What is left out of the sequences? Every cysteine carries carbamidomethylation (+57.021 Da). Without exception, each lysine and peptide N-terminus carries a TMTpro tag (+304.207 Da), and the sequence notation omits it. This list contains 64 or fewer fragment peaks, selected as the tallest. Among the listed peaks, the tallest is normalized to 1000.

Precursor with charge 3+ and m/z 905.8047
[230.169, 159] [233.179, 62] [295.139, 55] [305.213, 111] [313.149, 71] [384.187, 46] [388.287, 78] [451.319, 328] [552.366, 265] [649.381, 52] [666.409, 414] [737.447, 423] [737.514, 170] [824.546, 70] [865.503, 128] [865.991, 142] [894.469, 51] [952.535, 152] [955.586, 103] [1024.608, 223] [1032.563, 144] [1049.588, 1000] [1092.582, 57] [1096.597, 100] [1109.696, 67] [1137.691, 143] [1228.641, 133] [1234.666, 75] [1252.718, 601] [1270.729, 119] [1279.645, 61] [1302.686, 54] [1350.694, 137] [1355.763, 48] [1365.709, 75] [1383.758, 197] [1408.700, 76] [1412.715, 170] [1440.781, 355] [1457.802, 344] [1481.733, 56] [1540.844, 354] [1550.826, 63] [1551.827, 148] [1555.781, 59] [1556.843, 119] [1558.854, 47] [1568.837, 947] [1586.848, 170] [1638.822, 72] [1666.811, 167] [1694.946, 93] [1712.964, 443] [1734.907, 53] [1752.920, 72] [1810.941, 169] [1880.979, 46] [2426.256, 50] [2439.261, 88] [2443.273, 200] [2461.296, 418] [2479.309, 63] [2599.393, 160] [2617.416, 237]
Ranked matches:
#1 KSMS[+79.9663]LDMGQPSQANTK (0.99)
Mods: phosphorylation on S4 | Molecular formula: C93[13C]21H195N24[15N]6O38PS2 | Cleavages seen: 12 of 15 | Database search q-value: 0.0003 | Organism: Rattus norvegicus | Measured neutral mass: 2714.392 Da
Interpreted peaks:
295.14: int QPS-H2O
305.21: whole tag
313.15: int QPS
384.19: int PSQA
451.32: y1
552.37: y2
649.38: y3-NH3
666.41: y3
737.45: y4
737.51: b1
824.55: b2
865.50: y5
952.54: y6
955.59: b3
1024.61: b4-H3PO4
1032.56: y7-NH3
1049.59: y7
1137.69: b5-H3PO4
1234.67: y9
1252.72: b6-H3PO4
1350.69: b6
1365.71: y10
1383.76: b7-H3PO4
1440.78: b8-H3PO4
1481.73: b7
1568.84: b9-H3PO4
1638.82: a9
1666.81: b9
1752.92: b11-H3PO4
1880.98: b12-H3PO4

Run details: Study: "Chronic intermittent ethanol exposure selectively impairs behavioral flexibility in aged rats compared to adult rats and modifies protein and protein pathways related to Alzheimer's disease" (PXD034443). The sample was prepared from Rattus norvegicus. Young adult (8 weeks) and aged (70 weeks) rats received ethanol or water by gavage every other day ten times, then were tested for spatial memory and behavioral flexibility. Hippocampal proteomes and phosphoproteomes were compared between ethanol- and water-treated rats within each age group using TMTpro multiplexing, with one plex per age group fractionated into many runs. Experimental condition: material: hippocampus; time: aged (70 weeks old at start); extract: phosphopeptide enrichment; tmt mix: ethanol gavage and water gavage rats; fraction: 5. The peptides result from digestion with trypsin. Acquisition instrument: Q Exactive HF.